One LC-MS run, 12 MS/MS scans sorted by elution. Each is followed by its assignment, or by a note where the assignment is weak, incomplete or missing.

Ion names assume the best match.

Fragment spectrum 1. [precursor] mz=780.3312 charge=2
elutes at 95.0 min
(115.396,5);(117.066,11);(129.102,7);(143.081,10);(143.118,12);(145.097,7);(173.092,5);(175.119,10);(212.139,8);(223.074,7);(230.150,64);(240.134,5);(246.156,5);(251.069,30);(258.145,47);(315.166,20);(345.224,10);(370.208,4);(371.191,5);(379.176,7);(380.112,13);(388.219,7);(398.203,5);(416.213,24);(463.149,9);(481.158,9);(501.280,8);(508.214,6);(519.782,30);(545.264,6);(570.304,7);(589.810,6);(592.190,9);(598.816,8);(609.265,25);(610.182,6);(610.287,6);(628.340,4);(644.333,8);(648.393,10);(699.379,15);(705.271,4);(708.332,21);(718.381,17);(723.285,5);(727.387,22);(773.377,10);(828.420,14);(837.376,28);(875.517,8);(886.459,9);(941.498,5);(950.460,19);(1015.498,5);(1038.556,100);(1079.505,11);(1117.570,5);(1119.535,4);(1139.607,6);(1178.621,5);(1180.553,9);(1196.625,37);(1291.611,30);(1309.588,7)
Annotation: 175.12 is y1+ +R; 379.18 is y3+ +GM(+15.99); 508.21 is y4+ +E; 609.27 is y5+ +T; 708.33 is y6+ +V; 837.38 is y7+ +E; 950.46 is y8+ +L; 1079.51 is y9+ +E; 1180.55 is y10+ +T; 1309.59 is y11+ +E; 251.07 is b2+ +SM(+31.99); 380.11 is b3+ +E; 481.16 is b4+ +T; 723.29 is b6+ +EL; 545.26 is y5-CH4SO+; 644.33 is y6-CH4SO+; 773.38 is y7-CH4SO+; 886.46 is y8-CH4SO+; 1015.50 is y9-CH4SO+; 463.15 is b4-H2O+; 592.19 is b5-H2O+; 705.27 is b6-H2O+; 223.07 is a2+
Peptide matches:
#1 SM(+31.99)ETELEVTEGM(+15.99)R, 85%
#2 none of these, 15%
Share of listed intensity explained: 31%

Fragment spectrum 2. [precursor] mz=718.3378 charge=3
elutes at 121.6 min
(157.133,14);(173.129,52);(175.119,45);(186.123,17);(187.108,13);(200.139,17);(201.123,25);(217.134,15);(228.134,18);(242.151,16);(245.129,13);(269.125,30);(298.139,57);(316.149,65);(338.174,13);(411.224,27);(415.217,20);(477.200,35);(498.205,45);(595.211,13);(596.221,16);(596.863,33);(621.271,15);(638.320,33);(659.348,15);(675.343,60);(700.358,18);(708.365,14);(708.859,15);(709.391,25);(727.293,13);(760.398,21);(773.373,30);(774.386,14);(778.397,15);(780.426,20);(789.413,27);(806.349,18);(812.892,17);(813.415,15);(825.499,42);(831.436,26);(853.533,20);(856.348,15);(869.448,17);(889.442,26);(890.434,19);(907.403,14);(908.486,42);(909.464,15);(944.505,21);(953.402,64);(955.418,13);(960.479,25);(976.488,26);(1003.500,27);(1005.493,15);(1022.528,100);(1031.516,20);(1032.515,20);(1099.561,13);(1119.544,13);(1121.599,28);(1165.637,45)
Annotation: 175.12 is y1+ +R; 856.35 is y6+; 953.40 is y7+ +P; 477.20 is y7++; 186.12 is b2+ +KG; 813.42 is b7+; 1099.56 is b10+ +TAN; 907.40 is y15-NH3++
Peptide matches:
#1 KGHYLN(+0.98)VTANTPEEMYER, 45%
#2 KGHYLNVTAN(+0.98)TPEEMYER, 10%
#3 none of these, 45%

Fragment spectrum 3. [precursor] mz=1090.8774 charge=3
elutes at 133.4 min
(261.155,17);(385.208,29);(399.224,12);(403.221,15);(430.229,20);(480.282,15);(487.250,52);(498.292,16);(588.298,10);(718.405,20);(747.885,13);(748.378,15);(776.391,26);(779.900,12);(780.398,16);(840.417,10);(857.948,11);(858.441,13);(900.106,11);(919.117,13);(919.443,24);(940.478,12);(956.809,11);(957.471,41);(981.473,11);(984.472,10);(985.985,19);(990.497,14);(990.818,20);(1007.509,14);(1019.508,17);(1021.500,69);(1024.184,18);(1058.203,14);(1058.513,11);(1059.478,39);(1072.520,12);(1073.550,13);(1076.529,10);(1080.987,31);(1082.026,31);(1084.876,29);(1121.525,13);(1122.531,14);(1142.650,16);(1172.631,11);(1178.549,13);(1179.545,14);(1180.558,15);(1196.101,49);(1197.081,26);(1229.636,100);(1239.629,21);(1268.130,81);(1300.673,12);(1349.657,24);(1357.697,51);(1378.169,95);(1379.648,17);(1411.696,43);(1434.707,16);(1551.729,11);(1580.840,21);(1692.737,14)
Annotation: 718.41 is y6+; 1019.51 is y9+ +GED; 1229.64 is y11+ +PL; 1300.67 is y12+ +A; 1357.70 is y13+ +G; 776.39 is y14++ +H(+57.02); 940.48 is y18++; 1196.10 is y23++; 1268.13 is y25++ +GS; 1349.66 is y26++ +Y; 1378.17 is y27++ +G; 1434.71 is y28++ +I; 990.50 is y29+++ +T; 403.22 is b4+; 957.47 is b19++; 985.99 is b20++ +G; 1021.50 is b21++ +A; 385.21 is b4-H2O+; 498.29 is b5-H2O+; 1084.88 is p-H2O+++
Peptide matches:
#1 VTTTIGYGSPNKGDTAGVH(+57.02)GAPLGEDETVLTR, 35%
#2 none of these, 65%

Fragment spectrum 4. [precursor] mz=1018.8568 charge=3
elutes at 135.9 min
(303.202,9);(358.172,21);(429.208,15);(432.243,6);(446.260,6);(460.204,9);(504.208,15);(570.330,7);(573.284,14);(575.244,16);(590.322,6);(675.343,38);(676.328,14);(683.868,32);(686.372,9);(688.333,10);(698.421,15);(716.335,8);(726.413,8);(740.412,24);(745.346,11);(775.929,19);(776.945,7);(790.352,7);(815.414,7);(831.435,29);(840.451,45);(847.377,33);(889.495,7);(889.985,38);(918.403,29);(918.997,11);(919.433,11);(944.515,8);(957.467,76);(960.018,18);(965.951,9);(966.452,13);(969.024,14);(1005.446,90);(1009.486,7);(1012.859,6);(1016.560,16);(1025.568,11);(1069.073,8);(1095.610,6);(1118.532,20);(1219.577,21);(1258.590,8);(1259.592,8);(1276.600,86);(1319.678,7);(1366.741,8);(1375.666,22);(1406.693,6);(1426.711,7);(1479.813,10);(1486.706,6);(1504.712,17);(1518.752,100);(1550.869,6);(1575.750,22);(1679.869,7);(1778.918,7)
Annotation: 303.20 is y3+ +VGK; 432.24 is y4+ +E; 790.35 is y7+ +NDE; 847.38 is y8+ +G; 1005.45 is y10+ +SA; 1118.53 is y11+ +I; 1219.58 is y12+ +T; 1276.60 is y13+ +G; 1375.67 is y14+ +V; 688.33 is y14++; 1504.71 is y15+ +Q(+0.98); 1575.75 is y16+ +A; 570.33 is b5+; 698.42 is b6+ +K; 1366.74 is b13+; 683.87 is b13++; 1479.81 is b14+ +I; 740.41 is b14++; 775.93 is b15++ +A; 840.45 is b16++ +Q(+0.98); 889.99 is b17++ +V; 969.02 is b19++ +GT; 1025.57 is b20++ +I; 1069.07 is b21++ +S; 1258.59 is y13-H2O+; 1486.71 is y15-H2O+; 960.02 is b19-H2O++; 1016.56 is b20-H2O++; 1012.86 is p-H2O+++; 1259.59 is y13-H2O+ M+1
Peptide matches:
#1 IKEQAKPIADSNAIAQ(+0.98)VGTISAGNDEEVGK, 99%
Share of listed intensity explained: 54%

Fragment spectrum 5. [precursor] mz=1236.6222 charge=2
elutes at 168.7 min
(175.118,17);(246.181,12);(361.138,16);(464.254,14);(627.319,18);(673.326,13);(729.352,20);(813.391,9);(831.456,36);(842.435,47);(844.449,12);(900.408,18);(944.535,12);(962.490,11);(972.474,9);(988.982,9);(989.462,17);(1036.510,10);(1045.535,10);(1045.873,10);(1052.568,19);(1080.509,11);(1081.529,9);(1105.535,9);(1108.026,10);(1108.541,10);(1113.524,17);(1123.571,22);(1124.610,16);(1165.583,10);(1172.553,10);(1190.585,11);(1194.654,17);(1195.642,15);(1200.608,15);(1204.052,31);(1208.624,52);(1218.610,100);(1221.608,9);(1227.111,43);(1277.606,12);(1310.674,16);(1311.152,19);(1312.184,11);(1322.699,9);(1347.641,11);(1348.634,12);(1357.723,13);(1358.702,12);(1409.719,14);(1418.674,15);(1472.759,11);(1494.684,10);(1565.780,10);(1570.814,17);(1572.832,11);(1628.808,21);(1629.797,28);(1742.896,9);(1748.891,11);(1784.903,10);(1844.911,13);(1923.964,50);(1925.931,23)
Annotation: 246.18 is y2+ +VK; 464.25 is y4+ +SM; 627.32 is y5+ +Y; 813.39 is y7+ +GE; 900.41 is y8+ +S; 1113.52 is y10+ +NV; 1347.64 is y12+ +AY; 1418.67 is y13+ +A; 1628.81 is y15+ +PI; 729.35 is b6+; 842.44 is b7+ +L; 1052.57 is b9+ +PI; 1194.65 is b11+ +AA; 1357.72 is b12+ +Y; 1570.81 is b14+ +NV; 1227.11 is p-NH3++; 1348.63 is y12+ M+1
Peptide matches:
#1 LRNESELPIAAYNVSGEYSMVK via the M+2 peak, 99%
Share of listed intensity explained: 29%

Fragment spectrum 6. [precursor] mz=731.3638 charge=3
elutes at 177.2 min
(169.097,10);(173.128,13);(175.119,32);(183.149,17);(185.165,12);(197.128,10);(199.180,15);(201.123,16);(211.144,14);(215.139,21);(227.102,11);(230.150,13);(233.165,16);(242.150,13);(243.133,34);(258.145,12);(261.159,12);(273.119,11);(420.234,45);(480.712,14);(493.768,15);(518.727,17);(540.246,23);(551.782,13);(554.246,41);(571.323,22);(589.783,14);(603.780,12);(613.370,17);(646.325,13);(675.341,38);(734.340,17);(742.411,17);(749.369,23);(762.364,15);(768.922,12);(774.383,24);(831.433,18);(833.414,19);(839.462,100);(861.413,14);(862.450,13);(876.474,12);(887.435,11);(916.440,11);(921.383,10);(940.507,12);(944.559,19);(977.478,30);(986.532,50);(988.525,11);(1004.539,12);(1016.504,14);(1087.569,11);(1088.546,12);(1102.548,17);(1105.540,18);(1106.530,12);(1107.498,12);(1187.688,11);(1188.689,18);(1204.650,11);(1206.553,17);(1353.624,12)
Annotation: 175.12 is y1+ +R; 613.37 is y5+; 742.41 is y6+ +E; 839.46 is y7+ +P; 420.23 is y7++; 986.53 is y8+ +F; 493.77 is y8++; 169.10 is b2+ +AP; 480.71 is b9++; 554.25 is b10++ +F; 1206.55 is b11+ +V; 603.78 is b11++; 1353.62 is b12+ +F
Peptide matches:
#1 APADQPHENFVFPEEVLPR, 90%
Share of listed intensity explained: 32%

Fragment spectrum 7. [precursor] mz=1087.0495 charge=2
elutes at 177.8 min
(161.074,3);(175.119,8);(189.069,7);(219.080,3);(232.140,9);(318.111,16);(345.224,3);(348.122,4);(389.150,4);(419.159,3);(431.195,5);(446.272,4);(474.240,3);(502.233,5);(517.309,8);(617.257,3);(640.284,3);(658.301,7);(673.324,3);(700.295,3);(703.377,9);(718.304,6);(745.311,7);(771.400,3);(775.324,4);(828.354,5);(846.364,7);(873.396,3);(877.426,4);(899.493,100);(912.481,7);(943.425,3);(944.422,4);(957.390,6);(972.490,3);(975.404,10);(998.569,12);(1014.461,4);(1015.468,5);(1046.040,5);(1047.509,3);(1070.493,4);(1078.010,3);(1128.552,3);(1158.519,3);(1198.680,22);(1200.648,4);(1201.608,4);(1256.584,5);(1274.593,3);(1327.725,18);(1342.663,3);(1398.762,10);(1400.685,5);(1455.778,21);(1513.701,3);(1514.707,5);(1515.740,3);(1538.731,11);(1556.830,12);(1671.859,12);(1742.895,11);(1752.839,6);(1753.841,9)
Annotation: 175.12 is y1+ +R; 232.14 is y2+ +G; 345.22 is y3+ +L; 446.27 is y4+ +T; 517.31 is y5+ +A; 703.38 is y7+ +GE; 1327.73 is y13+; 1398.76 is y14+ +A; 1455.78 is y15+ +G; 1556.83 is y16+ +T; 1671.86 is y17+ +D; 1742.90 is y18+ +A; 189.07 is b2+ +GM; 318.11 is b3+ +E; 431.20 is b4+ +I; 502.23 is b5+ +A; 617.26 is b6+ +D; 718.30 is b7+ +T; 775.32 is b8+ +G; 846.36 is b9+ +A; 700.30 is b7-H2O+; 828.35 is b9-H2O+; 161.07 is a2+; 474.24 is a5+
Peptide matches:
#1 GMEIADTGAP(+15.99)ISVP(+15.99)VGEATLGR, 40%
#2 none of these, 60%

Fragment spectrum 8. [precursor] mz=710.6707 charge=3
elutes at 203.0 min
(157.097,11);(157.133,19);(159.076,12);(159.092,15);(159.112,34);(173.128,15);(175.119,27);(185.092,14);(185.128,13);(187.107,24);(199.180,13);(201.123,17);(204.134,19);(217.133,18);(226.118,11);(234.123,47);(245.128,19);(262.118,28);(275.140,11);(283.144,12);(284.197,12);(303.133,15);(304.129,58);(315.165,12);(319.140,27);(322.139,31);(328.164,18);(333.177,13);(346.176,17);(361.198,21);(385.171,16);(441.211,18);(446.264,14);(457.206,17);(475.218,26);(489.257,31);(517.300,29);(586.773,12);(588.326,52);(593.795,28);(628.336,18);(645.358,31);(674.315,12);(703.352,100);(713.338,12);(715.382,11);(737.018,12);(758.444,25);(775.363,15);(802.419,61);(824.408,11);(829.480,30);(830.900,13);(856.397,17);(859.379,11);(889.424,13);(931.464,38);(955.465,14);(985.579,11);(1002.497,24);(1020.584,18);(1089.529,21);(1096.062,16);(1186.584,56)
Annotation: 175.12 is y1+ +R; 361.20 is y2+ +W; 489.26 is y3+ +Q; 588.33 is y4+ +V; 703.35 is y5+ +D; 802.42 is y6+ +V; 931.46 is y7+ +E; 1002.50 is y8+ +A; 1089.53 is y9+ +S; 1186.58 is y10+ +P; 593.80 is y10++; 830.90 is y14++; 159.08 is b2+ +AS; 322.14 is b3+ +Y; 304.13 is b3-H2O+; 157.10 is PS-CO internal; 185.09 is PS internal; 217.13 is FP-CO internal; 245.13 is FP internal; 328.16 is PFT-H2O internal; 346.18 is PFT internal; 385.17 is EPSA internal; 475.22 is PFTE internal; 159.09 is immonium W
Peptide matches:
#1 ASYFPFTEPSAEVDVQWR via the M+1 peak, 99%
Share of listed intensity explained: 51%

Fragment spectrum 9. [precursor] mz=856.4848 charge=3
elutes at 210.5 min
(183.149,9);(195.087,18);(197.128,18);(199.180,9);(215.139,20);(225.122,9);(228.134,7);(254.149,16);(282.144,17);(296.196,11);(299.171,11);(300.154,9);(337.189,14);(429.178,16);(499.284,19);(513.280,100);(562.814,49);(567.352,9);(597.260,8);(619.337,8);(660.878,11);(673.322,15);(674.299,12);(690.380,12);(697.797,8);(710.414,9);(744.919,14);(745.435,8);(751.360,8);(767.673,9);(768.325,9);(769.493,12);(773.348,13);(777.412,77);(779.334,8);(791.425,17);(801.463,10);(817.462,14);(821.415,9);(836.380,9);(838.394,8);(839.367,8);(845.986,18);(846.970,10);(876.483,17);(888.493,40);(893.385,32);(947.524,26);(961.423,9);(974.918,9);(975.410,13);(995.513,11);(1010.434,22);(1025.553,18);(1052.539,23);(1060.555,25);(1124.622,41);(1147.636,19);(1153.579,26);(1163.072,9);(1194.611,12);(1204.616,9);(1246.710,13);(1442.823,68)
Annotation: 777.41 is y7+; 876.48 is y8+ +V; 947.52 is y9+ +A; 1147.64 is y11+ +SI; 1246.71 is y12+ +V; 1442.82 is y14+ +PV; 195.09 is b2+ +HG; 817.46 is b8+; 888.49 is b9+ +A; 1025.55 is b10+ +H; 513.28 is b10++; 1124.62 is b11+ +V; 562.81 is b11++; 660.88 is b13++ +PV; 710.41 is b14++ +V; 845.99 is b17++ +SIA; 744.92 is b15-H2O++; 801.46 is b16-H2O++; 197.13 is VP internal; 254.15 is VPG internal; 296.20 is VPV internal; 300.15 is LDA internal; 567.35 is PVVSIA internal
Peptide matches:
#1 HGPIALLDAHVPVVSIAVPGTVFEK via the M+1 peak, 90%
Share of listed intensity explained: 55%

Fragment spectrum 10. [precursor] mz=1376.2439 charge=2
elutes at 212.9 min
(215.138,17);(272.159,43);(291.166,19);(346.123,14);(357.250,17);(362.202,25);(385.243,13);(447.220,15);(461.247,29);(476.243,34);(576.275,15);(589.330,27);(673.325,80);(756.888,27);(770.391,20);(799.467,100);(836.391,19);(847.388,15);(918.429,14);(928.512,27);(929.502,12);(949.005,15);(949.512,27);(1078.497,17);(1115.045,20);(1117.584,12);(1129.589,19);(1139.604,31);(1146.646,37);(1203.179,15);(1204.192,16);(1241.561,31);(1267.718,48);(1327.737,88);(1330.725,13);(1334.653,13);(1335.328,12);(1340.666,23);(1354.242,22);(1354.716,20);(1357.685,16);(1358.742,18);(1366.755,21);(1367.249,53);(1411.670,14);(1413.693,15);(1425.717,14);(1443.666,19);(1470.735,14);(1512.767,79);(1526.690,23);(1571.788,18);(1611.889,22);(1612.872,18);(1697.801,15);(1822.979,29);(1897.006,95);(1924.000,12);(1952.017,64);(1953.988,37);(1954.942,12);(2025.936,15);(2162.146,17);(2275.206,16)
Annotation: 291.17 is y3+ +GSK; 362.20 is y4+ +A; 476.24 is y5+ +N; 589.33 is y6+ +L; 799.47 is y8+ +PI; 928.51 is y9+ +E; 1611.89 is y16+; 1146.65 is y22++; 1203.18 is y23++ +L; 1267.72 is y24++ +E; 346.12 is b3+ +TDE; 1139.60 is b10+; 1822.98 is b17+; 1952.02 is b18+ +E; 2162.15 is b20+ +PI; 2275.21 is b21+ +L; 1366.76 is p-H2O++; 1367.25 is p-H2O++ M+1
Peptide matches:
#1 TDELPNVTLRPGMTLAIEPILNAGSK via the M+1 peak, 90%
Share of listed intensity explained: 35%

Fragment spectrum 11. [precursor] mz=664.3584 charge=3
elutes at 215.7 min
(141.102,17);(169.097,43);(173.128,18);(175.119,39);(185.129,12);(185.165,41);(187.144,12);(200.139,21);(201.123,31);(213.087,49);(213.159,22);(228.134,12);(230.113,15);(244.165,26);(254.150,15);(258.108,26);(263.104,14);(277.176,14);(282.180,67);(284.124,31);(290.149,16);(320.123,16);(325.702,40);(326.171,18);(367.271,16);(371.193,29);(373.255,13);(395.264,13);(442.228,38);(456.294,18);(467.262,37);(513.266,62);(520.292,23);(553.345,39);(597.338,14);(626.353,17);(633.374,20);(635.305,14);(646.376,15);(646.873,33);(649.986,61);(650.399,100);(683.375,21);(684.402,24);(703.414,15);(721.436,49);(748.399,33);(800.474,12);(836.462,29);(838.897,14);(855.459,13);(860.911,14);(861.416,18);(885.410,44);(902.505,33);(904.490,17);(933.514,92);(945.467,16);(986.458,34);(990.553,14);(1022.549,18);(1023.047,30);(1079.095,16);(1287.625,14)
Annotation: 175.12 is y1+ +R; 456.29 is y4+ +PLA; 553.35 is y5+ +P; 277.18 is y5++; 650.40 is y6+ +P; 325.70 is y6++; 721.44 is y7+ +A; 836.46 is y8+ +D; 933.51 is y9+ +P; 467.26 is y9++; 258.11 is b2+ +(+57.02)-AE; 371.19 is b3+ +L; 442.23 is b4+ +A; 513.27 is b5+ +A; 626.35 is b6+ +L; 683.38 is b7+ +G; 945.47 is b9+ +FD; 633.37 is y6-NH3+; 230.11 is a2+; 141.10 is AP-CO internal; 169.10 is AP internal; 185.13 is LA internal; 213.09 is PD internal; 263.10 is FD internal; 282.18 is PLA internal; 284.12 is PDA internal; 320.12 is GFD internal; 326.17 is DLP internal
Peptide matches:
#1 (+57.02)-AELAALGFDLPDAPPPLAR, 65%
#2 AE(+57.02)LAALGFDLPDAPPPLAR, 5%
#3 none of these, 30%

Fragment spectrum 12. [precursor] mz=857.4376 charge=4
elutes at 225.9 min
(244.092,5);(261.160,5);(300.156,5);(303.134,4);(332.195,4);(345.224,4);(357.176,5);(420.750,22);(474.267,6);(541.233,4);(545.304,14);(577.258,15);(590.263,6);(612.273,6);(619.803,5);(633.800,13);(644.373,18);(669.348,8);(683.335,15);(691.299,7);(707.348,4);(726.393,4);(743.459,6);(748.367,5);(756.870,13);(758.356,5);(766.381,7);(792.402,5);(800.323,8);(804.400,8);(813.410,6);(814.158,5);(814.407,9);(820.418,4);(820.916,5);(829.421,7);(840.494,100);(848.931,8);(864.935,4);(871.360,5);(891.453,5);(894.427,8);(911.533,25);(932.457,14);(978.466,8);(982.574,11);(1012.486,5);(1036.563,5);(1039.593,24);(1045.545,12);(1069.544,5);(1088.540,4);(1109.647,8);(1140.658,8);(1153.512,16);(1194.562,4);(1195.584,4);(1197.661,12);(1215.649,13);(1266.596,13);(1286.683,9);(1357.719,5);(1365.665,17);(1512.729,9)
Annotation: 345.22 is y3+ +VAR; 474.27 is y4+ +E; 545.30 is y5+ +A; 644.37 is y6+ +V; 840.49 is y8+ +PV; 420.75 is y8++; 911.53 is y9+ +A; 982.57 is y10+ +A; 1039.59 is y11+ +G; 1197.66 is y13+ +GT; 829.42 is y19++; 864.94 is y20++ +A; 766.38 is b7+; 894.43 is b8+ +Q; 1153.51 is b11+ +GSD; 577.26 is b11++; 1266.60 is b12+ +L; 633.80 is b12++; 1365.67 is b13+ +V; 683.34 is b13++; 1512.73 is b14+ +F; 756.87 is b14++; 813.41 is b15++ +I; 848.93 is b16++ +A; 792.40 is y18-NH3++; 820.42 is y19-H2O++; 820.92 is y19-NH3++; 891.45 is y21-H2O++; 748.37 is b7-H2O+; 804.40 is b15-H2O++; 261.16 is FI internal; 300.16 is DAL internal; 332.20 is FIA internal
Peptide matches:
#1 TDLHDALQGSDLVFIAAGMGGGTGTGAAPVVAEVAR via the M+2 peak, 99%
Share of listed intensity explained: 68%

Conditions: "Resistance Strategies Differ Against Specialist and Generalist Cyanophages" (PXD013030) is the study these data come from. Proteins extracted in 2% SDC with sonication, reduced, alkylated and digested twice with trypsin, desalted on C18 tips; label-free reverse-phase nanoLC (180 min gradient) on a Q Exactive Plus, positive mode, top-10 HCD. Experimental condition: organism: Synechococcus; treatment: uninfected. The proteins were cleaved with trypsin. Frag. method: HCD.